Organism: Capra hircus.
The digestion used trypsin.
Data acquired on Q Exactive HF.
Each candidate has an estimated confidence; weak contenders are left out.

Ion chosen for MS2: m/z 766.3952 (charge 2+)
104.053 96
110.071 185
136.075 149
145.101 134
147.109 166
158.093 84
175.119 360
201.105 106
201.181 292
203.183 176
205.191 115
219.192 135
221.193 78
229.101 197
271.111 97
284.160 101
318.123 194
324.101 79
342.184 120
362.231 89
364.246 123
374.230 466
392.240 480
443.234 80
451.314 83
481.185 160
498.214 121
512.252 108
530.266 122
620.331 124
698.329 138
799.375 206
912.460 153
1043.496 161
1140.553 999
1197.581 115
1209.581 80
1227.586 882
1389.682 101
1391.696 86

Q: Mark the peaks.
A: y(9) = 1140.553; b(1) = 392.240; y(1) = 175.119; y(6) = 799.375; internal PM = 229.101; y(2)-NH3 = 318.123; y(8) = 1043.496; y(3)-NH3 = 481.185; y(7) = 912.460; immonium Y = 136.075; y(5) = 698.329; b(3) = 620.331; a(1) = 364.246; internal PMLTS = 530.266; y(3) = 498.214; internal PML = 342.184; internal PM-CO = 201.105; immonium M = 104.053; y(1)-NH3 = 158.093; internal PMLT = 443.234; internal YC[+57.0215] = 324.101

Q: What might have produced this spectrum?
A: [+304.2054]-SPMLTSIYC[+57.0215]R, 0.99

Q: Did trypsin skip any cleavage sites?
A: It has none.

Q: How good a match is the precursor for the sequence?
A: The calculated m/z is 766.3993, so the error is -5.4 ppm.

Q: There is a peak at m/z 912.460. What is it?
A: m/z 912.460 is labelled y(7), which refers to the last 7 residues (LTSIYCR), charge 1+.